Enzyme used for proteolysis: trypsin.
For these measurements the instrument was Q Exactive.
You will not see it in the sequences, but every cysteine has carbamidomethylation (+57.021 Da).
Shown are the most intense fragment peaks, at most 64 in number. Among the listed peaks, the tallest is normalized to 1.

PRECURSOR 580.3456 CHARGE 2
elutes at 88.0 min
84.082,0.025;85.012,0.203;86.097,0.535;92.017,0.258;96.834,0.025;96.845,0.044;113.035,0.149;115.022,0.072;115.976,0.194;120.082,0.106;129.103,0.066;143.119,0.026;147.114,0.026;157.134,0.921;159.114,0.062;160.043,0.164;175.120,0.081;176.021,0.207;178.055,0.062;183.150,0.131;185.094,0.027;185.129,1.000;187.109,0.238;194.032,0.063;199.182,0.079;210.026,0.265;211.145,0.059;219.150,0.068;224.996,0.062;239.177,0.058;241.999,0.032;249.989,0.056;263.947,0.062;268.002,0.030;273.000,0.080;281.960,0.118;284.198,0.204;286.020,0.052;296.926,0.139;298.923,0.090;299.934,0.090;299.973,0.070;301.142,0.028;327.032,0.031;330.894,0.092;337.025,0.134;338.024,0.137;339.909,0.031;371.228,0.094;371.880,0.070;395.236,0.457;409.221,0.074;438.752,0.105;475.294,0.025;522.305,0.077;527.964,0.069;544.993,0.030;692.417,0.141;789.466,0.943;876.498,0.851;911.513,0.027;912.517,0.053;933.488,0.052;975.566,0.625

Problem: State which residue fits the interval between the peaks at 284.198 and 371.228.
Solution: With a residue mass of 87.032, serine (S) matches the gap of 87.030.

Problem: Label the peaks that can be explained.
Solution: 175.120 y1 +R, 409.221 y3 +AY, 522.305 y4 +L, 692.417 y6 +IG, 789.466 y7 +P, 395.236 y7++, 876.498 y8 +S, 438.752 y8++, 975.566 y9 +V, 185.129 b2 +AI, 284.198 b3 +V, 371.228 b4 +S, 157.134 a2, 159.114 internal-VS-CO, 183.150 internal-PI-CO, 185.094 internal-SP, 187.109 internal-VS, 211.145 internal-PI, 86.097 immonium L/I

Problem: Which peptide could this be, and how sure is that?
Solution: AIVSPIGLAYR
Conf.: confident

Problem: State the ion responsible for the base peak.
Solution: The signal at m/z 185.129 is annotated b2: the first 2 residues (AI), charge 1+.

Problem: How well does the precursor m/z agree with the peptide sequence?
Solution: Calculation gives m/z 580.3453, hence an error of +0.5 ppm.

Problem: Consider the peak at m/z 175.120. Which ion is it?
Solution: The annotation at m/z 175.120 is y1, which stands for the last residue (R), charge 1+.